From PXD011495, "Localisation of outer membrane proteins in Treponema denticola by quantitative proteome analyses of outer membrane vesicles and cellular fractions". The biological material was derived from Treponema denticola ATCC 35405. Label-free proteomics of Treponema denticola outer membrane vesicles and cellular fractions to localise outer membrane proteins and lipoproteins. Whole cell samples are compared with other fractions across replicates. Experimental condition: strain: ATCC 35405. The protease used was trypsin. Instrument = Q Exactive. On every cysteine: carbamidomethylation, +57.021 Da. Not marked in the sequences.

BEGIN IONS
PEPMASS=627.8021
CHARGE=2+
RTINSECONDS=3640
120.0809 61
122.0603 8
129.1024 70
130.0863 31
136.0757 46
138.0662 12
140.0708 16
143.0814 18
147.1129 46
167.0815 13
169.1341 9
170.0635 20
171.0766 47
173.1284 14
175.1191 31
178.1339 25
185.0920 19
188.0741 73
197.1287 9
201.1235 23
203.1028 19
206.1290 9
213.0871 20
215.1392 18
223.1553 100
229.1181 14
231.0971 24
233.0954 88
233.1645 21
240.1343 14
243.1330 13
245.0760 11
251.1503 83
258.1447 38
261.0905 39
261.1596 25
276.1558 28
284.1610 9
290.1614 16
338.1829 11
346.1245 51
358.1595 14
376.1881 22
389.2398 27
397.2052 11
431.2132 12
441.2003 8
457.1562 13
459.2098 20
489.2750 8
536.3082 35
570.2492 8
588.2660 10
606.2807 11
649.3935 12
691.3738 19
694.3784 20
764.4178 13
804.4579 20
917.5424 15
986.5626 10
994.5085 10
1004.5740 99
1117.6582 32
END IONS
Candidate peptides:
- METEDIFIEK, 0.99
Molecular formula: C55H87N11O20S; Precursor mass error: +3.7 ppm; Matched intensity: 36%; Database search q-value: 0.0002; Protein's organism: Treponema denticola
Peaks accounted for:
m/z 120.0809: imm F
m/z 129.1024: y1-H2O
m/z 130.0863: y1-NH3
m/z 147.1129: y1
m/z 233.0954: a2
m/z 258.1447: y2-H2O
m/z 261.0905: b2
m/z 276.1558: y2
m/z 346.1245: internal TED
m/z 358.1595: internal EDI
m/z 376.1881: internal DIF
m/z 389.2398: y3
m/z 459.2098: internal TEDI
m/z 536.3082: y4
m/z 649.3935: y5
m/z 764.4178: y6
m/z 994.5085: y8
Apparently also in the isolation window: HLSLLTTLSNR, charge 2, m/z 627.86; its peaks: y1 175.1191, b2 251.1503, b3 338.1829, y4 489.2750, y6 691.3738, y7 804.4579, y8 917.5424, y9 1004.5740, y10 1117.6582